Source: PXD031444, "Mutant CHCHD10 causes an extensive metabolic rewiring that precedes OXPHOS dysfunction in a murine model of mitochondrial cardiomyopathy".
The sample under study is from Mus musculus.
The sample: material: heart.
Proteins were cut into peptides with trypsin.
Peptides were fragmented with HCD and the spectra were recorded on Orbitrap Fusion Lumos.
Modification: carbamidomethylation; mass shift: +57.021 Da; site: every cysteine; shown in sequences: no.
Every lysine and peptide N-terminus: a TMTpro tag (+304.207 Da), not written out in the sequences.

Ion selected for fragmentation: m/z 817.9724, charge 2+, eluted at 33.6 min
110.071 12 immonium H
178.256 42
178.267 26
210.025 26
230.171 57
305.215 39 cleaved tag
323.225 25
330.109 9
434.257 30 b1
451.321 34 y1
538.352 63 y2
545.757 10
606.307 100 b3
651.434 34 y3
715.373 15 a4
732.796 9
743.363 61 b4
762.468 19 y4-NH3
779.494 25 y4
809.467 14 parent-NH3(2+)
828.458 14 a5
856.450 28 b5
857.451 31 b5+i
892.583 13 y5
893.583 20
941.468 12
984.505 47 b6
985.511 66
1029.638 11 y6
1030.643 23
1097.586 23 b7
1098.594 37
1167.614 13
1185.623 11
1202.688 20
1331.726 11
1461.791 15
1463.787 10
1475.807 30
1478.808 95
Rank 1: EGDHLQISK
Certainty: almost certain
Mods: only the fixed ones
Elemental formula: C59[13C]14H121N15[15N]4O22
Calculated monoisotopic mass: 1633.9285 Da
Mass error: +1.1 ppm
Matched intensity: 52%
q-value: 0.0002
Protein: Palmitoyl-protein thioesterase 1 (Ppt1, O88531)
Position in protein: 286-294
Protein's organism: Mus musculus